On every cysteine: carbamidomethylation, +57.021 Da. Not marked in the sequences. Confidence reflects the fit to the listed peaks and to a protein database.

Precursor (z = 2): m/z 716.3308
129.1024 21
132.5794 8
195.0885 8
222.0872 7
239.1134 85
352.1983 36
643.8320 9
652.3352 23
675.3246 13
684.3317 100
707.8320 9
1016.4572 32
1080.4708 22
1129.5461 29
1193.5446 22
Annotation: 129.1024: y1-H2O, 195.0885: internal GH, 239.1134: b2, 352.1983: b3, 675.3246: b6, 684.3317: precursor-CH4SO++, 1080.4708: y9, 1129.5461: y10-CH4SO, 1193.5446: y10
Assignment: THLGHEMM(+15.99)GM(+15.99)KK
Posterior probability: 40%
Next best: THLGHEM(+15.99)MGM(+15.99)KK 25%; THLGHEM(+15.99)M(+15.99)GMKK 25%
The doubt is over which residue is modified.
From protein: Uncharacterized protein (A0A7M7TCF4)
Protein positions: 197-208
Species: Nasonia vitripennis
Neutral mass: 1430.647 Da

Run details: The biological material was derived from Nasonia vitripennis. Proteins were subjected to digestion with trypsin. These spectra were measured on Q Exactive HF.